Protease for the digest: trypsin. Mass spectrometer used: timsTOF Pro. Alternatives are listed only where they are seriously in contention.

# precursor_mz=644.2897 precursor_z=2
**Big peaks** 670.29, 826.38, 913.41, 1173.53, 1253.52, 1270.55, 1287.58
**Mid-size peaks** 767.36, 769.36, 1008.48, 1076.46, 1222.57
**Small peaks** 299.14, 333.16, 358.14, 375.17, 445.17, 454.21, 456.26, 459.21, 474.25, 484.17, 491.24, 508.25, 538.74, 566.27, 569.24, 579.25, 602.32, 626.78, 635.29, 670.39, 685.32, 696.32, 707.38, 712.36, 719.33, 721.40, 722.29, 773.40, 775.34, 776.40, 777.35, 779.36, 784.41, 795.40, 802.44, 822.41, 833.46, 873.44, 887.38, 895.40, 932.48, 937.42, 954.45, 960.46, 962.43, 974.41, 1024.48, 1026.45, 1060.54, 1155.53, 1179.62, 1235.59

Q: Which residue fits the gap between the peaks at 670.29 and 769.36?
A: Gap of 99.07 observed, consistent with residue mass 99.07 for valine (V).

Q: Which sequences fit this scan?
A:
#1 NPYSGVTDC[+57.0215]FK: 99%

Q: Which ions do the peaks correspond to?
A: y8 913.41 | y7 826.38 | y10 1173.53 | y5 670.29 | y9 1076.46 | y6 769.36 | precursor-H2O^2 635.29 | y10-H2O 1155.53 | y4 569.24 | y9^2 538.74 | y3 454.21 | y8-H2O 895.40 | b4-NH3 445.17 | b3-NH3 358.14 | b7 719.33